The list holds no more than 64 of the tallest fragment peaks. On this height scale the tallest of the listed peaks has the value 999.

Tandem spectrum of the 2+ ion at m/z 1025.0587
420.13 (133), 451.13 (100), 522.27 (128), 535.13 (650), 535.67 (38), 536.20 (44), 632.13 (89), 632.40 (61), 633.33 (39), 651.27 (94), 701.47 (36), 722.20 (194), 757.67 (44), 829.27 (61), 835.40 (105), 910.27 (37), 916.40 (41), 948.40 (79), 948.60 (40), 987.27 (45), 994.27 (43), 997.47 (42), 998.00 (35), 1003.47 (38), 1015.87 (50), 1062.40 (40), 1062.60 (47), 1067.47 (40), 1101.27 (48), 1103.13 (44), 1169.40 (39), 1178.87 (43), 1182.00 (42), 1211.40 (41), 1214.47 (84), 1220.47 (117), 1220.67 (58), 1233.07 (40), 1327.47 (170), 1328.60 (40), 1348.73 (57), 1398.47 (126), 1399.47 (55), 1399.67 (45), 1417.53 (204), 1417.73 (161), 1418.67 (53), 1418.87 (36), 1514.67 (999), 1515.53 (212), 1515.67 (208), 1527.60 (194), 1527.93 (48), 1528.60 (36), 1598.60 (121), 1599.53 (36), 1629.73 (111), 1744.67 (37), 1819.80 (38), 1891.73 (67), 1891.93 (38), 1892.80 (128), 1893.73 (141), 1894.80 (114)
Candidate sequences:
1. [TMTpro]-DDPS[Dehydrated]QSANLLAEAK[TMTpro], probable
Modifications: a TMTpro tag on the N-terminus, dehydration on S4 and a TMTpro tag on K14; Calculated monoisotopic mass: 2048.1035 Da; Mass error: -0.3 ppm; Share of listed intensity explained: 69%; Protein: Immunoglobulin G-binding protein A (spa, P38507)
Fragment ions: 451.13 is y(1), 522.27 is y(2), 651.27 is y(3), 722.20 is y(4), 835.40 is y(5), 948.40 is y(6), 1062.60 is y(7), 1220.47 is y(9), 1348.73 is y(10), 1417.53 is y(11), 1514.67 is y(12), 757.67 is y(12) 2+, 1629.73 is y(13), 420.13 is b(1), 535.13 is b(2), 632.13 is b(3), 829.27 is b(5), 916.40 is b(6), 987.27 is b(7), 1101.27 is b(8), 1214.47 is b(9), 1327.47 is b(10), 1398.47 is b(11), 1527.60 is b(12), 1598.60 is b(13), 1015.87 is precursor-H2O 2+, 1328.60 is b(10) M+1, 1399.47 is b(11) M+1, 1515.53 is y(12) M+1, 1599.53 is b(13) M+1

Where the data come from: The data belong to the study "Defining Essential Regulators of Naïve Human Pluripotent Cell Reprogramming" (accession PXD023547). The origin of the sample is Homo sapiens. Recorded for this sample: material: pluripotent stem cell chromatin; extract: anti-PCGF3+5 chromatin immunoprecipitation (RIME). Cleavage enzyme: trypsin. How were the spectra acquired? On Orbitrap Fusion Lumos, using CID. The fragment scans are low resolution (about ±0.5 m/z).